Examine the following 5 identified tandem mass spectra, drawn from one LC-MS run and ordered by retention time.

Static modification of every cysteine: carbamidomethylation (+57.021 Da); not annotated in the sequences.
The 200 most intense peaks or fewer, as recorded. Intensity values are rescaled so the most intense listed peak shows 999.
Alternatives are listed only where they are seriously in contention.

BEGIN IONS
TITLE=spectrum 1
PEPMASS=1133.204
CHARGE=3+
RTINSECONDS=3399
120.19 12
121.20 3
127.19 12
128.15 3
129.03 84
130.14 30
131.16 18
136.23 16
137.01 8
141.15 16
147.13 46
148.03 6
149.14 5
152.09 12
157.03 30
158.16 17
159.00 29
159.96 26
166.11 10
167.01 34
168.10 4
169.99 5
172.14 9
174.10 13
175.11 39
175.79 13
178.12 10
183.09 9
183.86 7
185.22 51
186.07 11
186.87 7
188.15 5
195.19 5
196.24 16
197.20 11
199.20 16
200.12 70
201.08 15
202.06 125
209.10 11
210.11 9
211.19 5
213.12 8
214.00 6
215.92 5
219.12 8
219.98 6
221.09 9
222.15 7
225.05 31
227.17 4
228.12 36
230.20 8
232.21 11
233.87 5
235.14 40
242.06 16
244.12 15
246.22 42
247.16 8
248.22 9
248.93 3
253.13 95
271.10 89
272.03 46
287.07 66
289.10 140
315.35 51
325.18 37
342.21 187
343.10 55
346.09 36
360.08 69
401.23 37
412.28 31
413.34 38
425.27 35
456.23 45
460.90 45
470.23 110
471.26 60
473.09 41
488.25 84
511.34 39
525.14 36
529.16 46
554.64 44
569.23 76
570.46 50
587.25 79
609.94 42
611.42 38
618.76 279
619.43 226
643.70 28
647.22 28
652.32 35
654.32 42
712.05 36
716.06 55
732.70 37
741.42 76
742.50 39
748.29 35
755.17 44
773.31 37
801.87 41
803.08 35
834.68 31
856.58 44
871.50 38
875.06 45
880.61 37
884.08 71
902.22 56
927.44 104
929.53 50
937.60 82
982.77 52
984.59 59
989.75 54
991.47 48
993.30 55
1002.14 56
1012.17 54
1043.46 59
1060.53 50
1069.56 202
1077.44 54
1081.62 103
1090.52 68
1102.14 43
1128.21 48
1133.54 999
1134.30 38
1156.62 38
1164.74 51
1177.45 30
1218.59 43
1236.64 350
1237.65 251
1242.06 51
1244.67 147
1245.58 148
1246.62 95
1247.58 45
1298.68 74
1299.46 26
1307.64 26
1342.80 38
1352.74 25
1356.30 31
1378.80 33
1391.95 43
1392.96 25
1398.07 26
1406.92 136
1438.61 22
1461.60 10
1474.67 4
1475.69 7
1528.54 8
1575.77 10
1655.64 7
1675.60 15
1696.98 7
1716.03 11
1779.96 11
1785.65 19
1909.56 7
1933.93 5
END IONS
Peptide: SNSAQVTDIEQNKTDFMHDPPDADRLPEVK
Confidence: 0.99
Intensity explained: 32% | Protein: Extracellular solute-binding protein, family protein 5, putative (MSMEG_0643, A0QQ65)
Fragment assignments: 1236.64 = y11, 618.76 = y11++, 1237.65 = y11 iso1, 342.21 = b4-H2O, 289.10 = b3, 1406.92 = b25++, 202.06 = b2, 470.23 = b5-H2O, 927.44 = y8, 1081.62 = b19++, 271.10 = b3-H2O, 488.25 = b5, 587.25 = b6, 741.42 = y6, 569.23 = b6-H2O, 884.08 = y15++, 360.08 = b4, 1242.06 = y21++, 147.13 = y1, 875.06 = y15-H2O++, 856.58 = y7, 1218.59 = y11-H2O, 246.22 = y2, 742.50 = y6 iso1, 228.12 = y2-H2O, 174.10 = a2, 120.19 = Imm-F, 1655.64 = y29++

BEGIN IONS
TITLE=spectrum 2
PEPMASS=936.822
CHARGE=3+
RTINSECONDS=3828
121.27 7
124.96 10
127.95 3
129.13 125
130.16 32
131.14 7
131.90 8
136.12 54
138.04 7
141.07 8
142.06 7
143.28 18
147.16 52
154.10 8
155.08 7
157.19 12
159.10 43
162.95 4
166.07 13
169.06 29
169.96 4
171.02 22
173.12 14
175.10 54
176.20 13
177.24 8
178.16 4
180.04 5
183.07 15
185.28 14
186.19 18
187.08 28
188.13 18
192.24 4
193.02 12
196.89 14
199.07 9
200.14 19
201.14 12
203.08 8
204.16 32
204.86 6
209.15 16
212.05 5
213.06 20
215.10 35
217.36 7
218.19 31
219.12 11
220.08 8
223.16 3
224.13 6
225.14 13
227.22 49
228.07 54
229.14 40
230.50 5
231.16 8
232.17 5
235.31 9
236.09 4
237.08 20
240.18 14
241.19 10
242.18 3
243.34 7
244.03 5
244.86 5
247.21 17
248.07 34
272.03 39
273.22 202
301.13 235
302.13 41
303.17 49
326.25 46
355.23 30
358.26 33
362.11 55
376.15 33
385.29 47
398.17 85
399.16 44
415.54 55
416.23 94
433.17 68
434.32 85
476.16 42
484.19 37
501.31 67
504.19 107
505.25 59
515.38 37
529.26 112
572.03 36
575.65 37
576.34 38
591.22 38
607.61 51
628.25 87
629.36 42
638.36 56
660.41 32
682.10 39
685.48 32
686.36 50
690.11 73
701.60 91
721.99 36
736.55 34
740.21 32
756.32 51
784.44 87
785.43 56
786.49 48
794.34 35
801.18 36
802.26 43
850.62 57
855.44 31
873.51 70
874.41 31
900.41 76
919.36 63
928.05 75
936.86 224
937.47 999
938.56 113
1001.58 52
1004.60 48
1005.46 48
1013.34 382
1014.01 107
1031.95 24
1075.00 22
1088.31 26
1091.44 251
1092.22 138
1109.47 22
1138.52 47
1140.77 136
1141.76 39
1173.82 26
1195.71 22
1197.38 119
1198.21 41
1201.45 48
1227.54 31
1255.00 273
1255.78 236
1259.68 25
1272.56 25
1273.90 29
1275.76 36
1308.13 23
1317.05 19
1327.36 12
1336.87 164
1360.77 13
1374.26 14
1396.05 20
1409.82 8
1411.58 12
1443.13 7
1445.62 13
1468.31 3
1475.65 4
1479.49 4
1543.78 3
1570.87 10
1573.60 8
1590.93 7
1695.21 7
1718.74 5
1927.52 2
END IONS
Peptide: HYDLVGVPEVVAEKPTEDSVEALRR
Confidence: 0.99
Intensity explained: 31% | Protein: Primosomal protein (MSMEI_1644, I7G4K7)
Fragment assignments: 1013.34 = y18++, 1255.00 = y23++, 1091.44 = y20++, 301.13 = b2, 273.22 = a2, 1140.77 = y21++, 1197.38 = y22++, 529.26 = b4, 416.23 = b3, 784.44 = b7, 628.25 = b5, 398.17 = b3-H2O, 900.41 = y16++, 850.62 = y15++, 785.43 = b7 iso1, 136.12 = Imm-Y, 175.10 = y1, 1138.52 = b21-H2O++, 629.36 = b5 iso1, 515.38 = y4, 801.18 = y14++, 685.48 = b6, 1272.56 = y11, 1109.47 = b10, 166.07 = y2++, 1327.36 = y24-H2O++

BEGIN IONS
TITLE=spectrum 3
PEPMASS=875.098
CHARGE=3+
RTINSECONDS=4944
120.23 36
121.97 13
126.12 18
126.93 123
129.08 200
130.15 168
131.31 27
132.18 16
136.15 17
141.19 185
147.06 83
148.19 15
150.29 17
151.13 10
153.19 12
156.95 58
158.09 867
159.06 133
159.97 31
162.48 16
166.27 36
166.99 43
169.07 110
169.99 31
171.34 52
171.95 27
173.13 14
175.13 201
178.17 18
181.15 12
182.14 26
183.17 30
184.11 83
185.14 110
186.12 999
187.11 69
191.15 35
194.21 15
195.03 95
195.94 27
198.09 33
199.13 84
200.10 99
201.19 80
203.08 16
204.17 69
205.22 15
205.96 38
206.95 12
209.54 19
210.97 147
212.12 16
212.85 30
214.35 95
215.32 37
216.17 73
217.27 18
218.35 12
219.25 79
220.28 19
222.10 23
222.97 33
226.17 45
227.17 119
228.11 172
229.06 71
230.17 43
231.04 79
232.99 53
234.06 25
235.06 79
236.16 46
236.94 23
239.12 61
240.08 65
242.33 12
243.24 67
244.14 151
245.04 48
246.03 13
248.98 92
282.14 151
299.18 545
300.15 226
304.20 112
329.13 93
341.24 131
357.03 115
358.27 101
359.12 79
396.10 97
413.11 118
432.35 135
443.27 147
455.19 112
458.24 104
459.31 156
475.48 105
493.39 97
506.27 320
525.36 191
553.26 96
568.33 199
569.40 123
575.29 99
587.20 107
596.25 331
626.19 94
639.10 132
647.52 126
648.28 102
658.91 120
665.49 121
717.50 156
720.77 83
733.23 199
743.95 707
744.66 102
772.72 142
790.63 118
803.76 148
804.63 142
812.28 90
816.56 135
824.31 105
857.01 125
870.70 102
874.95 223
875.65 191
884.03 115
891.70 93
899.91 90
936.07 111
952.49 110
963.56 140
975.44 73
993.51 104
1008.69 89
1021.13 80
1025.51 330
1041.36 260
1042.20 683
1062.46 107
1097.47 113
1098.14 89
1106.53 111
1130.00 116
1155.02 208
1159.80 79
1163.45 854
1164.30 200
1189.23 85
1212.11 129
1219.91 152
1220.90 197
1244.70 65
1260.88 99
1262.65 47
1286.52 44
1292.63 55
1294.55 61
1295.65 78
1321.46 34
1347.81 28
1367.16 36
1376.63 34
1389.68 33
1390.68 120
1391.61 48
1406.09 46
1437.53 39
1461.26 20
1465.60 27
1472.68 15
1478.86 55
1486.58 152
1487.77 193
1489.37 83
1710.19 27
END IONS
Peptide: NAINEPLFTHPPETVDDLNPYAR
Confidence: 0.99
Intensity explained: 28%
Fragment assignments: 186.12 = b2, 158.09 = a2, 1163.45 = y10 or y20++, 743.95 = y13++, 299.18 = b3, 506.27 = y4, 175.13 = y1, 228.11 = y2-H2O, 1219.91 = y21++, 282.14 = b3-NH3, 963.56 = y8, 1106.53 = y19++, 169.07 = b2-NH3, 1062.46 = y9, 1292.63 = y11, 120.23 = Imm-F, 1389.68 = y12

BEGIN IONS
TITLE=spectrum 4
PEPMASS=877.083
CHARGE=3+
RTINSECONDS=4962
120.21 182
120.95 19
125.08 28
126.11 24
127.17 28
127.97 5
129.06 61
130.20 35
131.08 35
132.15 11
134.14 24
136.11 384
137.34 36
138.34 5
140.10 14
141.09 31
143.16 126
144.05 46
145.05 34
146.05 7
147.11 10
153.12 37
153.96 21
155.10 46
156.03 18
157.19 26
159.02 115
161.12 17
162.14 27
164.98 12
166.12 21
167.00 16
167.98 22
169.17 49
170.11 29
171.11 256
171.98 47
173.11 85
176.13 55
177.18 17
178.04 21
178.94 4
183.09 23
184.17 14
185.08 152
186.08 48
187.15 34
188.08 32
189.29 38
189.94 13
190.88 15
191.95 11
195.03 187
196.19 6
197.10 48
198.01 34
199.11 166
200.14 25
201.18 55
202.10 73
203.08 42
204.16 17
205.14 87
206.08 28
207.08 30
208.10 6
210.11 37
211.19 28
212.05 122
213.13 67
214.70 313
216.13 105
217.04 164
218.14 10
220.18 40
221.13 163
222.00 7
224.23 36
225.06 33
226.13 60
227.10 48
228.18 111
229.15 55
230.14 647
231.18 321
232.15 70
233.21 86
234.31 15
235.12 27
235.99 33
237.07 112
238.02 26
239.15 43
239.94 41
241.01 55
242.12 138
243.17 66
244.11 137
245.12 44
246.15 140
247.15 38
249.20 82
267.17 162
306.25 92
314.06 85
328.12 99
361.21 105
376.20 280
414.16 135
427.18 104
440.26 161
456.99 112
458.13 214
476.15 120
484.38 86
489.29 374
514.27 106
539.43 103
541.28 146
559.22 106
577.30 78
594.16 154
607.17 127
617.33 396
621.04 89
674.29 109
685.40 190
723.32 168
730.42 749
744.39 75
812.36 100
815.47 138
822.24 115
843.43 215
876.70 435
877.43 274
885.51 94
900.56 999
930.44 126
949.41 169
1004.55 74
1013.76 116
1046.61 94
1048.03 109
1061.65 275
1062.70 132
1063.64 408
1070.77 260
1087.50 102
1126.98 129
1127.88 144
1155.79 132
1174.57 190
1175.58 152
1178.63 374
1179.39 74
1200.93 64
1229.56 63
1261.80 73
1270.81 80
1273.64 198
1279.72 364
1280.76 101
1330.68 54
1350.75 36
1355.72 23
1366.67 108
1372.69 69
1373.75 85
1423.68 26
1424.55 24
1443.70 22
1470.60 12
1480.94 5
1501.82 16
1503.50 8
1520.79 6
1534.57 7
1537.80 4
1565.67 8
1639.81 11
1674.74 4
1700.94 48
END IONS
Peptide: TQFSAPDDEHEVVIMDYLVHQR
Confidence: 0.99
Intensity explained: 22% | Protein: acyl-CoA oxidase (MSMEG_4474, A0R0Q9)
Fragment assignments: 730.42 = b7-NH3, 230.14 = b2, 136.11 = Imm-Y, 1061.65 = y8, 1273.64 = y10, 1174.57 = y9, 120.21 = Imm-F, 440.26 = y3, 1175.58 = y9 iso1, 815.47 = y6, 1062.70 = y8 iso1, 1126.98 = y19++, 930.44 = y7, 212.05 = b2-H2O, 1048.03 = y17++, 539.43 = y4, 202.10 = a2, 1372.69 = y11, 157.19 = y1-H2O, 1501.82 = y12

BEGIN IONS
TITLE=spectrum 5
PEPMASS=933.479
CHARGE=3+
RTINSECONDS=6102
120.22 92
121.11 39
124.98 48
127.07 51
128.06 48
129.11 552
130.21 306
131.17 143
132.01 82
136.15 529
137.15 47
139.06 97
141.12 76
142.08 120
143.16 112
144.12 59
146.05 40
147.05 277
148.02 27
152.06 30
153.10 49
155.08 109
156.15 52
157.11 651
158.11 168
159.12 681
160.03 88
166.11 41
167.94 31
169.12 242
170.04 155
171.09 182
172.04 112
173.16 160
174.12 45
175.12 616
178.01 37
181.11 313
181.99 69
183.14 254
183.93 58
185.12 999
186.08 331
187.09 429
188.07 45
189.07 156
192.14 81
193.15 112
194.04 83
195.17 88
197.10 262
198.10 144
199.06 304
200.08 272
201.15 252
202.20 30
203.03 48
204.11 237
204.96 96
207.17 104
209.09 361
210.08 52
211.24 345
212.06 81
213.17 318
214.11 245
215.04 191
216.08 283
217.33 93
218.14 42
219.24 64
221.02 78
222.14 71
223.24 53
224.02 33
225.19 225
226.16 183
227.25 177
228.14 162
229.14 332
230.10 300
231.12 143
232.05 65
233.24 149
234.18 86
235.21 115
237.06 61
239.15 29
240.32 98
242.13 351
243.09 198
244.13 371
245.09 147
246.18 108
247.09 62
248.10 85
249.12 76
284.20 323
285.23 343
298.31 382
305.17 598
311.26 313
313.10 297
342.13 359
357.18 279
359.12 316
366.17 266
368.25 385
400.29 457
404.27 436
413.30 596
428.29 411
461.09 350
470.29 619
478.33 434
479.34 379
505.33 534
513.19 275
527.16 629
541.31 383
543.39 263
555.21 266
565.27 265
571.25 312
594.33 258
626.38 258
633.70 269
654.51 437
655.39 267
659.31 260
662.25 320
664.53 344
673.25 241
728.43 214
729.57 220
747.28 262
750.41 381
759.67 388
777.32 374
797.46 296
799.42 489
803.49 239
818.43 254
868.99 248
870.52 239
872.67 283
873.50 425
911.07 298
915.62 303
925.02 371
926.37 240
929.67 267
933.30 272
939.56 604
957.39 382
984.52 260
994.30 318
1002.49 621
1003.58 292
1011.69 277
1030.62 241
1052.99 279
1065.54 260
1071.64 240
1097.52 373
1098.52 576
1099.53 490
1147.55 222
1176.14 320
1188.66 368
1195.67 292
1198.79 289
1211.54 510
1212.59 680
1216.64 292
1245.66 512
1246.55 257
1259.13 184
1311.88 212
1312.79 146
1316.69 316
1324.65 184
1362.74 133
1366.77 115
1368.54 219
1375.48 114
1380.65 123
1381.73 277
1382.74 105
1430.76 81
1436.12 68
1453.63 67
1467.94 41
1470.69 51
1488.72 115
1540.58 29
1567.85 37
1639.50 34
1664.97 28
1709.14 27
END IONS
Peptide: HAVGLSYAASLAGLGNAGWENSELAALR
Confidence: 0.99
Intensity explained: 21%
Fragment assignments: 159.12 = Imm-W, 157.11 = y1-H2O, 1002.49 = y9, 175.12 = y1, 136.15 = Imm-Y, 1245.66 = y11, 799.42 = b8, 400.29 = b8++, 478.33 = b5, 873.50 = y8, 777.32 = b17++, 1188.66 = y10, 209.09 = b2, 1316.69 = y12, 359.12 = y3, 181.11 = a2, 1003.58 = y9 iso1, 1011.69 = b21-H2O++, 565.27 = b6, 543.39 = y5, 984.52 = y9-H2O, 1246.55 = y11 iso1, 183.14 = b4++, 870.52 = b9, 728.43 = b7, 1430.76 = y13, 1470.69 = y14-NH3

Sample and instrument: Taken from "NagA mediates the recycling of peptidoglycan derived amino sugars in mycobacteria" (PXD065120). Organism: Mycolicibacterium smegmatis. Sample conditions: material: whole cells; medium: Middlebrook 7H9; time: mid-exponential phase (OD600 0.8); genotype: nagA deletion mutant. The proteins underwent trypsin digestion. Instrument: Orbitrap Fusion. Fragment m/z values are accurate only to about 0.5.